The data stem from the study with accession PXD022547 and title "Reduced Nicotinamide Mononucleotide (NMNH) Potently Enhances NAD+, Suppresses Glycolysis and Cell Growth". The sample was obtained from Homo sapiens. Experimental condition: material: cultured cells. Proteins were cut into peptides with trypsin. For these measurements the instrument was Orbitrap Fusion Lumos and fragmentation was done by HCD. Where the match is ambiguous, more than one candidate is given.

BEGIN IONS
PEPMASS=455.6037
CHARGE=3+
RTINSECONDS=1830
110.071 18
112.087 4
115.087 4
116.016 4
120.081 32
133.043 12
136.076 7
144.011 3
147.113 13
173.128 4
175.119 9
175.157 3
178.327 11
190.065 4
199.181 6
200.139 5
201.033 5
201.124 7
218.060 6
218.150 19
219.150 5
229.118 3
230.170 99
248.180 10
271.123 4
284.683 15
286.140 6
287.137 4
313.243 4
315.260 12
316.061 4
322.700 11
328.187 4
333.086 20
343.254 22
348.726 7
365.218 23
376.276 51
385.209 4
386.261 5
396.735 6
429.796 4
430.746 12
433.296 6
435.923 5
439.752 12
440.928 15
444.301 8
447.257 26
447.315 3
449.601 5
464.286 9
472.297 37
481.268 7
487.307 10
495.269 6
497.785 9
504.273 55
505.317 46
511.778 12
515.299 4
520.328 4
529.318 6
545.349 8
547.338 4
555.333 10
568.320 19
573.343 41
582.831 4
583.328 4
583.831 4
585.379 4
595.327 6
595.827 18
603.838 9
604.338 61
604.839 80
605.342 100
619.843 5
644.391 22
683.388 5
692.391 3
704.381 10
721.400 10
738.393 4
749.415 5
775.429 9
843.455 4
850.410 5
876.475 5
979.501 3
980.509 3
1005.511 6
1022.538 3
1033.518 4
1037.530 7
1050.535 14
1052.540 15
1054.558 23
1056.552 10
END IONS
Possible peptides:
1. (tmt)-IETMREK(tmt) 99%
PTMs: a TMT 6/10/11-plex tag on the N-terminus and a TMT 6/10/11-plex tag on K7 | Elemental formula: C53[13C]8H107N13[15N]2O17S | Calculated monoisotopic mass: 1363.7899 Da | Precursor mass error: -0.5 ppm | From protein: Albumin (ALB, P02769) | Taxon: Bos taurus | Observed mass: 1363.789 Da | Order not fixed by the main ion series: none
Identified fragments: 112.087 = immonium R-NH3, 230.170 = tag ion, 315.260 = a1, 322.700 = y3-NH3++, 343.254 = b1, 376.276 = y1, 396.735 = y4++, 430.746 = b5++, 444.301 = a2, 447.257 = y5++, 449.601 = prec-H2O+++, 472.297 = b2, 487.307 = y2-H2O, 495.269 = b6++, 505.317 = y2, 511.778 = y6++, 545.349 = a3, 555.333 = b3-H2O, 573.343 = b3, 644.391 = y3-NH3, 704.381 = b4, 775.429 = y4-NH3, 843.455 = b5-NH3, 876.475 = y5-NH3